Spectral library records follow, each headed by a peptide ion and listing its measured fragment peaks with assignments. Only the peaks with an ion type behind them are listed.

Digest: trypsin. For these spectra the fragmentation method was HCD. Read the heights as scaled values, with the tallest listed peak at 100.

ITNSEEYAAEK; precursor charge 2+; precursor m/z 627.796
129.102	100 (y1-H2O+)
147.113	100 (y1+)
1040.458	71 (y9+)
187.144	49 (a2+)
926.409	44 (y8+)
215.140	39 (b2+)
136.076	38 (immonium Y)
1141.497	30 (y10+)
581.295	24 (y5+)
130.086	23 (y1-NH3+)
839.380	23 (y7+)
710.341	21 (y6+)
347.194	18 (y3+)
306.146	16 (int YAA)
197.128	15 (b2-H2O+)
418.229	15 (y4+)
How sure: 99%